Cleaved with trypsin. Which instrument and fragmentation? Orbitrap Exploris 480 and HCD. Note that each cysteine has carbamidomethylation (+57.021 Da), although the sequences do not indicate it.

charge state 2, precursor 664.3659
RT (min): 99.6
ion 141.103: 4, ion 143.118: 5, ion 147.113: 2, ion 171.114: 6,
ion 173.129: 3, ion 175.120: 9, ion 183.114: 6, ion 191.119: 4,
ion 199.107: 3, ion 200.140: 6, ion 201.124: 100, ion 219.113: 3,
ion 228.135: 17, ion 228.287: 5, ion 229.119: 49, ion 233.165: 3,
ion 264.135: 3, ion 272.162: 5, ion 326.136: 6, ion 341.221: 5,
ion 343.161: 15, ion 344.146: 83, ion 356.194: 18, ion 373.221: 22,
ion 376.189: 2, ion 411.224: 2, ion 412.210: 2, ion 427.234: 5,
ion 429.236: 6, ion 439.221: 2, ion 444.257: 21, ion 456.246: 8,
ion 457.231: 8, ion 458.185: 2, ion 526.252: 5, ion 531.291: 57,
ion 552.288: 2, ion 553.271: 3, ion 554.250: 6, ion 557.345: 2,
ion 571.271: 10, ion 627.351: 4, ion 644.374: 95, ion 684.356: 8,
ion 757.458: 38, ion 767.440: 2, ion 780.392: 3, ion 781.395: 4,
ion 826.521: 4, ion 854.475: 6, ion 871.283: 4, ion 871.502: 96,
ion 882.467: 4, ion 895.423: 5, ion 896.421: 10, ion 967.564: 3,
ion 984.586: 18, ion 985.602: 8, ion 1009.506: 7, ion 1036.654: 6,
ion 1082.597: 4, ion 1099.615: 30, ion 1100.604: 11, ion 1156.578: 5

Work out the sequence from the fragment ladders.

With m/z 664.3659 and charge 2+, the precursor has a neutral mass of 1326.717 Da.

Starting from water plus a proton (19.018), the y series reads from the C-terminus:
y1 175.120: +156.102 = R
y3 373.221: +198.101 = possibly P + T
y4 444.257: +71.036 = A
y5 531.291: +87.034 = S
y6 644.374: +113.083 = L/I
y7 757.458: +113.084 = L/I
y8 871.502: +114.044 = N
y9 984.586: +113.084 = L/I
y10 1099.615: +115.029 = D
Subtract the last y ion from the whole peptide (MH+): 228.11 = possibly D + L/I, or E + V, or M + P

b ions in order from the N-terminus, measured from a proton (1.007):
b2 229.119: +228.112 = possibly D + L/I, or E + V, or M + P
b3 344.146: +115.027 = D
b4 457.231: +113.085 = L/I
b5 571.271: +114.040 = N
b6 684.356: +113.085 = L/I

Putting the steps together: <228.112>DLNLLSA<198.101>R. This is not a full sequence. Any L could be I.

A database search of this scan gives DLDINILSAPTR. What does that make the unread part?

The gap of 228.112 is DL, calculated 228.111.
The gap of 198.101 is PT, calculated 198.100.
The peptide's calculated mass is 1326.714 Da.

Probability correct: 99%
Ion assignments:
ion	m/z
int. PT-28	171.114
y1	175.120
int. PT	199.107
int. IN-28	200.140
a2	201.124
int. IN	228.135
b2	229.119
int. LSA	272.162
b3-18	326.136
int. INI	341.221
int. DIN	343.161
b3	344.146
y3-17	356.194
y3	373.221
y4-17	427.234
a4	429.236
b4-18	439.221
y4	444.257
int. LDIN	456.246
b4	457.231
y5	531.291
b5-17	554.250
b5	571.271
y6-17	627.351
y6	644.374
b6	684.356
y7	757.458
y8-17	854.475
y8	871.502
y9-17	967.564
y9	984.586
y10-17	1082.597
y10	1099.615